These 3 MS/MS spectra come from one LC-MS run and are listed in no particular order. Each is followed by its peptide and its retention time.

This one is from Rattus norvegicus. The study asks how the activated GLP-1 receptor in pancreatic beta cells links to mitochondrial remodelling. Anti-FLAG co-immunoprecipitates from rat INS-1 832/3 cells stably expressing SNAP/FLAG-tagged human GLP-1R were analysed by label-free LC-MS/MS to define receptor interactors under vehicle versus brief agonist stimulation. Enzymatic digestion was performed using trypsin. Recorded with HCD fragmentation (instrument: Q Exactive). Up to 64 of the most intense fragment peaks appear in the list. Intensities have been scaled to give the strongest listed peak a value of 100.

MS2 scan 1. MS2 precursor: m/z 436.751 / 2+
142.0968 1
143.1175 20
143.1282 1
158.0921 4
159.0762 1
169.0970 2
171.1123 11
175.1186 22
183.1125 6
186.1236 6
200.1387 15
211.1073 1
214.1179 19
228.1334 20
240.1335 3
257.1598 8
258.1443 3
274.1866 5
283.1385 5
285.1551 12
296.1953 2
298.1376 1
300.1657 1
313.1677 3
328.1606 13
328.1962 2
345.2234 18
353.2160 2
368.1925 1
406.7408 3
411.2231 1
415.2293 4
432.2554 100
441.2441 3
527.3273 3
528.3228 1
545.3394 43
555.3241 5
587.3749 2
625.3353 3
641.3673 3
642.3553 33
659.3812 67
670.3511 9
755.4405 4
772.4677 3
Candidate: (carb)-GLNISAVR
Estimated confidence: good
Matched peaks: 432.26 y4, 659.38 y6, 545.34 y5, 642.36 y6-NH3, 175.12 y1, 143.12 internal-AV-CO, 228.13 internal-LN, 214.12 b2, 345.22 y3, 200.14 internal-LN-CO, 328.16 b3, 171.11 internal-AV, 257.16 y2-NH3, 186.12 a2, 274.19 y2, 415.23 y4-NH3, 755.44 y7-NH3, 158.09 y1-NH3, 258.14 internal-SAV, 772.47 y7, 641.37 y6-H2O, 240.13 internal-SAV-H2O, 527.33 y5-H2O, 441.24 b4, 328.20 y3-NH3, 300.17 a3, 159.08 internal-SA
Recorded at 77.7 min

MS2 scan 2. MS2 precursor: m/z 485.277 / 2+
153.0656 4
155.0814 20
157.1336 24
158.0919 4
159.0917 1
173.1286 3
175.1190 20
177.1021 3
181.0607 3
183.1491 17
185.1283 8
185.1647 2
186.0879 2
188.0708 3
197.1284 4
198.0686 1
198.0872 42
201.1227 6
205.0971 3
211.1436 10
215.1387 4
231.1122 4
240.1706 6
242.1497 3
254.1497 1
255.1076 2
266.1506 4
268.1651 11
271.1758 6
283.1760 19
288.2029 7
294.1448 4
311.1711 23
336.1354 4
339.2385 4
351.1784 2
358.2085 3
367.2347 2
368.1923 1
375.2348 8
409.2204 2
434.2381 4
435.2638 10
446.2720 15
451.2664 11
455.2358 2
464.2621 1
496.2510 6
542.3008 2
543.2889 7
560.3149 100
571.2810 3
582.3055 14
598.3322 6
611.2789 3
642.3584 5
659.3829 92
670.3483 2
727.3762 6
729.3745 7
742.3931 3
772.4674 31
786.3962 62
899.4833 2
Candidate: (carb)-GPLVNASLR
Estimated confidence: good
Matched peaks: 560.31 y5, 659.38 y6, 198.09 b2, 772.47 y7, 311.17 b3, 175.12 y1, 283.18 a3, 183.15 internal-PL-CO, 446.27 y4, 211.14 internal-PL, 435.26 y8++, 375.23 y3, 543.29 y5-NH3, 288.20 y2, 271.18 y2-NH3, 201.12 internal-SL, 642.36 y6-NH3, 158.09 y1-NH3, 173.13 internal-SL-CO, 358.21 y3-NH3, 186.09 internal-NA, 542.30 y5-H2O
Recorded at 83.0 min

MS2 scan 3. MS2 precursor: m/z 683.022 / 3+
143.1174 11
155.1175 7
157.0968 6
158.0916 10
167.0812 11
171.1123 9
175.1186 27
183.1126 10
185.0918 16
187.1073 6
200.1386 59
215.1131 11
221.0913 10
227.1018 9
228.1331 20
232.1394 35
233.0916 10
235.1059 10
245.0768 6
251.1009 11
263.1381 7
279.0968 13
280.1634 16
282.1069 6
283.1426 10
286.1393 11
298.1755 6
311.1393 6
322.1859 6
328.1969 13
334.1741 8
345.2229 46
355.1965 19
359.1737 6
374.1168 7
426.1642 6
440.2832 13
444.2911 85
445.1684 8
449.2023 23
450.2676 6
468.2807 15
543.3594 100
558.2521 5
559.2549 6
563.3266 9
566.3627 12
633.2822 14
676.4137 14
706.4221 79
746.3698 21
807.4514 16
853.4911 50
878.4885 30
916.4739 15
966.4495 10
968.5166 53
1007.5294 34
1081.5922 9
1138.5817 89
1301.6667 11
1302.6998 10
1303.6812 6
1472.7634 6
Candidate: YDPSIGIYGLDFYVVLGR
Estimated confidence: firm
Matched peaks: 543.36 y5, 444.29 y4, 706.42 y6, 968.52 y8, 853.49 y7, 345.22 y3, 232.14 y2, 175.12 y1, 449.20 internal-YGLD, 746.37 b7, 355.20 internal-PSIG, 280.16 internal-PSI-H2O, 185.09 internal-PS, 468.28 internal-PSIGI, 633.28 b6, 328.20 y3-NH3, 279.10 b2, 286.14 internal-GLD, 251.10 a2, 167.08 internal-PS-H2O, 143.12 internal-IG-CO, 215.11 y2-NH3, 221.09 internal-YG, 158.09 y1-NH3, 966.45 b9, 283.14 internal-FY-CO, 171.11 internal-IG, 1081.59 y9, 334.17 internal-GIY, 445.17 b4-H2O, 263.14 internal-YV, 311.14 internal-FY, 298.18 internal-PSI, 157.10 internal-PS-CO, 426.16 internal-DFY, 558.25 b5-H2O
Recorded at 111.7 min